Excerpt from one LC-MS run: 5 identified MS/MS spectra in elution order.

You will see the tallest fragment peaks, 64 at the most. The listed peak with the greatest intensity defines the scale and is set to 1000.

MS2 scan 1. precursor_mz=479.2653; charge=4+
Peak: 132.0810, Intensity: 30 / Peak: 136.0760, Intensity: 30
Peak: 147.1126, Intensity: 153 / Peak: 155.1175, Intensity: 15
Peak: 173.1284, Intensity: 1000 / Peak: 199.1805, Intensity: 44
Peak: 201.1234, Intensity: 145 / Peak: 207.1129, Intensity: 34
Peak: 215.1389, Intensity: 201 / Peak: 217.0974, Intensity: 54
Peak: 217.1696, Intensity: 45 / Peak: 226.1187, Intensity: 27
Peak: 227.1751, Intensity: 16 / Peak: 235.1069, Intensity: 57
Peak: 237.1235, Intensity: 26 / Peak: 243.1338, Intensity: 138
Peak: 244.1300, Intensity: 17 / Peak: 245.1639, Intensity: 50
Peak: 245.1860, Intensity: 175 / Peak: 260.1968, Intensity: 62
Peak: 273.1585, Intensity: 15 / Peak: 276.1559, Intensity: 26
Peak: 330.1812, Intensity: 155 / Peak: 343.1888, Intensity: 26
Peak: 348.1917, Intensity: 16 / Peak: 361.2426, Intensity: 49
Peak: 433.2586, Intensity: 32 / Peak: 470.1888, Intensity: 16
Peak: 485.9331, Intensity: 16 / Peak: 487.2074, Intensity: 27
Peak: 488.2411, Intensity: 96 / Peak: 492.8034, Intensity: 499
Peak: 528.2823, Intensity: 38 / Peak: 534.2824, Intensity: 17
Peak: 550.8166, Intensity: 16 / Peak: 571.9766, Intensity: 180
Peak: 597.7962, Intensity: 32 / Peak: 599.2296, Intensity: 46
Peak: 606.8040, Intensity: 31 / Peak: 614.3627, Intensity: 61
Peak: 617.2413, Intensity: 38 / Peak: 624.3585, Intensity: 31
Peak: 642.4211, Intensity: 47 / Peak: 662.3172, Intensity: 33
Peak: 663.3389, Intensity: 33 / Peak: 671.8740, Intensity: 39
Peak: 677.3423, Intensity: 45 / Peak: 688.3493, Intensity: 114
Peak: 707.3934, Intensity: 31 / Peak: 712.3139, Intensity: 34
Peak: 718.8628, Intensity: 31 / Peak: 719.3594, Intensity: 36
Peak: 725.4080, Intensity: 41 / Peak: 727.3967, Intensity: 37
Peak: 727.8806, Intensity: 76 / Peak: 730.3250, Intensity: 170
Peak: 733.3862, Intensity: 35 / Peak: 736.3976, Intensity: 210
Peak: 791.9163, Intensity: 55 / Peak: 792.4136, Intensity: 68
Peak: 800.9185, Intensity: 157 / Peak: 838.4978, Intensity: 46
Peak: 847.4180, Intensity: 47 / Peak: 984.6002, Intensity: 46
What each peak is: 147.1126 y1 +K | 260.1968 y2 +I | 361.2426 y3 +T | 642.4211 y6 +PAI | 984.6002 y8 +WR | 492.8034 y8 2+ | 614.3627 y10 2+ +KD | 671.8740 y11 2+ +D | 736.3976 y12 2+ +E | 800.9185 y13 2+ +E | 534.2824 y13 3+ | 571.9766 y14 3+ +L | 201.1234 b2 +SI | 727.3967 y12-H2O 2+ | 727.8806 y12-NH3 2+ | 791.9163 y13-H2O 2+ | 792.4136 y13-NH3 2+ | 173.1284 a2 | 199.1805 internal-IL-CO | 215.1389 internal-IT | 227.1751 internal-IL | 243.1338 internal-LE | 244.1300 internal-DK | 343.1888 internal-WR
Suggested sequence: SILEEDKDWRPAITIK - confident
Backbone bonds with an ion: 10 of 15; Order taken from the database: S1-I2, K7-D8, W9-R10, P11-I13

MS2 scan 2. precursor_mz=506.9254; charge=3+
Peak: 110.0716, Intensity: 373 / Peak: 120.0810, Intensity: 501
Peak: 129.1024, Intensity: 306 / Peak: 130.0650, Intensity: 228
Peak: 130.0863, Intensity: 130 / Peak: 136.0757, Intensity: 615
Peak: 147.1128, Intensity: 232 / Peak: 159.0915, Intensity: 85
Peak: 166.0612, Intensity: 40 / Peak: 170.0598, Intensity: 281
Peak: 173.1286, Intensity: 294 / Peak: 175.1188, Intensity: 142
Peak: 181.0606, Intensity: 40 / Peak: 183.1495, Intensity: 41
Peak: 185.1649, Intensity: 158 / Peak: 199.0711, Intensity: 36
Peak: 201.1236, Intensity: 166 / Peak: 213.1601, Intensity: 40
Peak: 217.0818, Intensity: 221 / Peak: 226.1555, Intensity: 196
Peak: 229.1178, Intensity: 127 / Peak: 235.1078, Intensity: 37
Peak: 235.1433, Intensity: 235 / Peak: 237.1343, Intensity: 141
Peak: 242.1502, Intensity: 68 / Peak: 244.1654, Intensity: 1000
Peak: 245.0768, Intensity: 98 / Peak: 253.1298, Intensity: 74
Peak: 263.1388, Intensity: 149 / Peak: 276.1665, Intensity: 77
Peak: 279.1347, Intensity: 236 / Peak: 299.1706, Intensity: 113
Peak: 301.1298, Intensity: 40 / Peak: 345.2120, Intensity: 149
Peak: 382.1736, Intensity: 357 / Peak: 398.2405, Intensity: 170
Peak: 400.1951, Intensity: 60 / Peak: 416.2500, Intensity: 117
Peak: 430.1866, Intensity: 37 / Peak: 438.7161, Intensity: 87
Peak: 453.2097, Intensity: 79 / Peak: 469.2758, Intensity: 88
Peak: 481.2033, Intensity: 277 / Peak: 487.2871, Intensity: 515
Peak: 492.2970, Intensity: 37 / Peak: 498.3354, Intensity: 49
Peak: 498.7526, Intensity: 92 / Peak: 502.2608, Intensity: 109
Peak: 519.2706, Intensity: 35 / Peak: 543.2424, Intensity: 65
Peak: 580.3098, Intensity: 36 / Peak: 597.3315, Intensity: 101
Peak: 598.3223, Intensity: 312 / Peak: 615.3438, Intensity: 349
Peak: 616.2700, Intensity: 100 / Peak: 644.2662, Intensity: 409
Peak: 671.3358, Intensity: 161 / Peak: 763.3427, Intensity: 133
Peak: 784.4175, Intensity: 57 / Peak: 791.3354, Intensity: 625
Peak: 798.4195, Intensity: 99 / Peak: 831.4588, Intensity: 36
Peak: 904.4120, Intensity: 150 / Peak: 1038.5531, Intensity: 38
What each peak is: 147.1128 y1 +K | 244.1654 y2 +P | 345.2120 y3 +T | 416.2500 y4 +A | 487.2871 y5 +A | 615.3438 y6 +Q | 1038.5531 y9 +YFL | 245.0768 b2 +DE | 481.2033 b4 +VH | 644.2662 b5 +Y | 791.3354 b6 +F | 904.4120 b7 +L | 129.1024 y1-H2O | 130.0863 y1-NH3 | 226.1555 y2-H2O | 398.2405 y4-H2O | 469.2758 y5-H2O | 235.1433 y5-H2O 2+ | 597.3315 y6-H2O | 598.3223 y6-NH3 | 299.1706 y6-H2O 2+ | 217.0818 a2 | 453.2097 a4 | 616.2700 a5 | 763.3427 a6 | 201.1236 internal-EV-CO | 229.1178 internal-EV | 237.1343 internal-VH | 242.1502 internal-LQ | 301.1298 internal-HY | 400.1951 internal-VHY | 110.0716 H immonium | 120.0810 F immonium | 136.0757 Y immonium
Suggested sequence: DEVHYFLQAATPK - confident
Backbone bonds with an ion: 10 of 12; Order taken from the database: D1-E2, V3-H4

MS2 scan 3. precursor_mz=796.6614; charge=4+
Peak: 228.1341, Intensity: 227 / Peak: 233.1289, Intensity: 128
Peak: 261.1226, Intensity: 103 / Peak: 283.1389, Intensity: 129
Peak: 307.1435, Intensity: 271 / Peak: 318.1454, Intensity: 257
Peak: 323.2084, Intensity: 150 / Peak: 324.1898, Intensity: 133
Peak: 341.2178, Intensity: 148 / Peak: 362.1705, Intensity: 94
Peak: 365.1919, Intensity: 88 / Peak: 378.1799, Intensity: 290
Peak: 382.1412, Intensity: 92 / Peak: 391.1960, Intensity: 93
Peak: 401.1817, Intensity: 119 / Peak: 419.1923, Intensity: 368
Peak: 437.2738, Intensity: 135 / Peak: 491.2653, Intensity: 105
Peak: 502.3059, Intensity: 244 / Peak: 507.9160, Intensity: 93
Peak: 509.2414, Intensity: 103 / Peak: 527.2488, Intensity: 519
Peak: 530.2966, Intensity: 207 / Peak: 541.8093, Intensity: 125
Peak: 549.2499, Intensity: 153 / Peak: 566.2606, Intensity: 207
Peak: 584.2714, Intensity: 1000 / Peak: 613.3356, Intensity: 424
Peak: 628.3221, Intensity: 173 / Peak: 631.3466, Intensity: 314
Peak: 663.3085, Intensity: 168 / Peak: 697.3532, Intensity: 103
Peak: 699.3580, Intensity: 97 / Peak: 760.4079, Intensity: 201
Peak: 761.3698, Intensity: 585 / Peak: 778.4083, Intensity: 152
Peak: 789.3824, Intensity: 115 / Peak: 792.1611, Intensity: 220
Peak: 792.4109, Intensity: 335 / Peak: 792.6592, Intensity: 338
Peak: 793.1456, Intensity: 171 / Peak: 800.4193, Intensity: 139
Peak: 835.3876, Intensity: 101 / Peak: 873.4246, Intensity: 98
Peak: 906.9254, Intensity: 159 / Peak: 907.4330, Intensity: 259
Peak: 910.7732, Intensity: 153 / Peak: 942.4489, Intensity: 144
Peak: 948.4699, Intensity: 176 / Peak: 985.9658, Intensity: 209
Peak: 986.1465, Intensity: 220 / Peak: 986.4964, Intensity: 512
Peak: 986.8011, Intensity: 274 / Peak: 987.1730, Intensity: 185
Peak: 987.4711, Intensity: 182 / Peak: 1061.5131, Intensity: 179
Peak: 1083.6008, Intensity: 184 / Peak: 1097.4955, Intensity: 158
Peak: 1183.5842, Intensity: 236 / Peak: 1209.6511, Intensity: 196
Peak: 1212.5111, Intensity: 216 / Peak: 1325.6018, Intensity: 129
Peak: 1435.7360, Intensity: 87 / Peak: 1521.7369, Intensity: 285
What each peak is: 307.1435 y2 +C[Carbamidomethyl]K | 378.1799 y3 +A | 491.2653 y4 +I | 628.3221 y5 +H | 699.3580 y6 +A | 800.4193 y7 +T | 1097.4955 y9 +C[Carbamidomethyl]H | 549.2499 y9 2+ | 1212.5111 y10 +D | 1325.6018 y11 +L | 663.3085 y11 2+ | 1521.7369 y13 +PV | 761.3698 y13 2+ | 507.9160 y13 3+ | 906.9254 y16 2+ +GYA | 942.4489 y17 2+ +A | 985.9658 y18 2+ +S | 1183.5842 y22 2+ | 789.3824 y22 3+ | 910.7732 y25 3+ +LNH | 948.4699 y26 3+ +I | 228.1341 b2 +QV | 341.2178 b3 +I | 323.2084 b3-H2O | 324.1898 b3-NH3 | 437.2738 b4-NH3 | 1083.6008 b10-NH3 | 541.8093 b10-H2O 2+ | 792.1611 parent-H2O 4+ | 792.4109 parent-NH3 4+ | 283.1389 internal-PGQ | 365.1919 internal-LNH | 792.6592 parent-NH3 4+ isotope | 907.4330 y16 2+ isotope
Suggested sequence: QVIILNHPGQISAGYAPVLDC[Carbamidomethyl]HTAHIAC[Carbamidomethyl]K - confident
Backbone bonds with an ion: 17 of 28; Order taken from the database: Q1-V2, L5-H7, P8-I11, G14-A16, P17-V18, C21-H22, C28-K29

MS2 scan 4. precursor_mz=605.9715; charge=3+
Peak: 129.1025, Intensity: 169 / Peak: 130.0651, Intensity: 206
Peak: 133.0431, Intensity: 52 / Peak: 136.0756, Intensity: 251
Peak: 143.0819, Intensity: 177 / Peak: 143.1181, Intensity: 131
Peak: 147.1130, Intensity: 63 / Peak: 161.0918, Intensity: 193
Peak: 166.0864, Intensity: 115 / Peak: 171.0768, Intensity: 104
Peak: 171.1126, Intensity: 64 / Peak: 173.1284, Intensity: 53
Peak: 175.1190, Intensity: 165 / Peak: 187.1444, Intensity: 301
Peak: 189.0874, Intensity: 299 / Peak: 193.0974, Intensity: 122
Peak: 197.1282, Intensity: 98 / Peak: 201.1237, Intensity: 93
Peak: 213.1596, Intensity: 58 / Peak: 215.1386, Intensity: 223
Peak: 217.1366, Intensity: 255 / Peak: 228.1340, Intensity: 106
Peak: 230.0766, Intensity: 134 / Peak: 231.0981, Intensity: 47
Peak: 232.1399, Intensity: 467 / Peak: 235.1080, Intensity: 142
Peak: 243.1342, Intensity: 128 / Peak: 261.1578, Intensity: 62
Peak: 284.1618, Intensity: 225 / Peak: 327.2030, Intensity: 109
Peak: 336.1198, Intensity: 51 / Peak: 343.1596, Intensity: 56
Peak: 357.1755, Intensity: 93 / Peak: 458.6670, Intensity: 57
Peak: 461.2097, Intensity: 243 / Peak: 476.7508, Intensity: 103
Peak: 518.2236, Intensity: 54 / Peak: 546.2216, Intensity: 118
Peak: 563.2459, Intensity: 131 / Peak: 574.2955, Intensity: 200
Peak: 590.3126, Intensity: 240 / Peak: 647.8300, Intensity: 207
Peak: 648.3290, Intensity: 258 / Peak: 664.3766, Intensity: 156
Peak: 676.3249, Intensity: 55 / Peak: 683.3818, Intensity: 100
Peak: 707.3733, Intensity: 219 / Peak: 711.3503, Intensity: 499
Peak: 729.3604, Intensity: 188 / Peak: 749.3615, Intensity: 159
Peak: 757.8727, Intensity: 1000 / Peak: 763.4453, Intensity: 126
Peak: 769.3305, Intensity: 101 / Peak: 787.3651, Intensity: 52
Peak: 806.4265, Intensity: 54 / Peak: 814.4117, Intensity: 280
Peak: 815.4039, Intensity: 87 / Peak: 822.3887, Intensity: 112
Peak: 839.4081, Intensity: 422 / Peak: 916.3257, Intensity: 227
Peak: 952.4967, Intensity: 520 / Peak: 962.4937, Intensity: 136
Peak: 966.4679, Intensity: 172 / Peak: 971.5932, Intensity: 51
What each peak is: 175.1190 y1 +R | 232.1399 y2 +G | 461.2097 y4 +NN[Deamidated] | 574.2955 y5 +L | 711.3503 y6 +H | 839.4081 y7 +Q | 952.4967 y8 +I | 476.7508 y8 2+ | 590.3126 y10 2+ +NI | 647.8300 y11 2+ +D | 729.3604 y12 2+ +Y | 757.8727 y13 2+ +G | 814.4117 y14 2+ +I | 189.0874 b2 +ST | 822.3887 y7-NH3 | 749.3615 y13-NH3 2+ | 171.0768 b2-H2O | 284.1618 b3-H2O | 161.0918 a2 | 143.1181 internal-IG-CO | 171.1126 internal-IG | 187.1444 internal-TI-CO | 197.1282 internal-TI-H2O | 215.1386 internal-TI | 228.1340 internal-NI | 230.0766 internal-DN | 336.1198 internal-GYD | 343.1596 internal-DNI | 136.0756 Y immonium | 648.3290 y11 2+ isotope
Suggested sequence: STIGYDNIIQHLNN[Deamidated]GR - confident
Backbone bonds with an ion: 12 of 15; Order taken from the database: S1-T2, N7-I8, N13-N14

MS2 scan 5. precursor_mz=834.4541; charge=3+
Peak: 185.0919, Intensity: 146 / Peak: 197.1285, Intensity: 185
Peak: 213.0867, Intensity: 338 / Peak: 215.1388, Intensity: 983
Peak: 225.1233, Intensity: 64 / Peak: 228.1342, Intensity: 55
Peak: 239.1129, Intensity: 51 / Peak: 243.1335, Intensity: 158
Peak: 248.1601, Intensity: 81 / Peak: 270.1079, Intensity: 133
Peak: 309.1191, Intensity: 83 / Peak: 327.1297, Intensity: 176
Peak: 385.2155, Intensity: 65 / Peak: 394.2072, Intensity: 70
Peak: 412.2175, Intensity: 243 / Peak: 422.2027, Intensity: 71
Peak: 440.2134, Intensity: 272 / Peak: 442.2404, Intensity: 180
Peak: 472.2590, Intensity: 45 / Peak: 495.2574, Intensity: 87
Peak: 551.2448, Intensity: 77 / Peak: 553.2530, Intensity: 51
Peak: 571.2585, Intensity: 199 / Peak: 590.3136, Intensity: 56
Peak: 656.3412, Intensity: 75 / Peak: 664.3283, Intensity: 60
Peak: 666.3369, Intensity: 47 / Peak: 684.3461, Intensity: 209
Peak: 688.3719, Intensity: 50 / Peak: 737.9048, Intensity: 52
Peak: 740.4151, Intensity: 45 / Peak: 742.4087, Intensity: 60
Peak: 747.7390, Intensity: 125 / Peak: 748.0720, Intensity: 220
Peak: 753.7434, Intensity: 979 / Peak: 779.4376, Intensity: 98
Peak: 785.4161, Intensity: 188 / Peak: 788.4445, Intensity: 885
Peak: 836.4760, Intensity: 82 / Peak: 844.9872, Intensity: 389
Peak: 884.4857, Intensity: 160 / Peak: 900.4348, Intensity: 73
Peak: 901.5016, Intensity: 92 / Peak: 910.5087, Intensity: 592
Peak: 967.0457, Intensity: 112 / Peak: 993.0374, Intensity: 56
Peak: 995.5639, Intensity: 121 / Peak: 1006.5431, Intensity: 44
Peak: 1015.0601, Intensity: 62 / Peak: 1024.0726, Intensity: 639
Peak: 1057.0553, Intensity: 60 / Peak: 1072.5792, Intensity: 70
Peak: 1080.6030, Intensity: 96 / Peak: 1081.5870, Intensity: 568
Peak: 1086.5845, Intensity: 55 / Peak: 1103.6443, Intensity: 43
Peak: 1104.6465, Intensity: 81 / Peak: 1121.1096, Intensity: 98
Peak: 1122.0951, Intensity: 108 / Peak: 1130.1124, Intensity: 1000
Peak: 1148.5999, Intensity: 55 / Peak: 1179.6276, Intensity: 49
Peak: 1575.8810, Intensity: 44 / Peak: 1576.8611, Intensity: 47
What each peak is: 248.1601 y2 +TK | 385.2155 y3 +H | 442.2404 y4 +G | 785.4161 y7 +TLE | 884.4857 y8 +V | 1080.6030 y10 +PV | 1575.8810 y14 | 788.4445 y14 2+ | 844.9872 y15 2+ +L | 910.5087 y16 2+ +M | 967.0457 y17 2+ +L | 995.5639 y18 2+ +G | 1024.0726 y19 2+ +G | 1081.5870 y20 2+ +D | 1130.1124 y21 2+ +P | 753.7434 y21 3+ | 243.1335 b2 +EI | 779.4376 y14-H2O 2+ | 836.4760 y15-NH3 2+ | 901.5016 y16-H2O 2+ | 1015.0601 y19-H2O 2+ | 1072.5792 y20-H2O 2+ | 1121.1096 y21-H2O 2+ | 225.1233 b2-H2O | 551.2448 b6-H2O | 664.3283 b7-H2O | 215.1388 a2 | 185.0919 internal-PD-CO | 197.1285 internal-PV | 213.0867 internal-PD | 228.1342 internal-GGL | 239.1129 internal-HT | 270.1079 internal-PDG | 327.1297 internal-PDGG | 440.2134 internal-PDGGL
Suggested sequence: EIPDGGLMLPLREPVVTLEGHTK - confident
Backbone bonds with an ion: 14 of 22; Order taken from the database: E1-I2, P10-E13, P14-V15, T17-E19, T22-K23

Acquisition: Species of origin: Homo sapiens. The sample: material: peripheral blood mononuclear cell nuclear extract; treatment: none (nuclear proteome); extract: nuclear extract, FASP digest; method: label-free, SAX fractionation; fraction: SAX pH 8. Acquired with HCD fragmentation.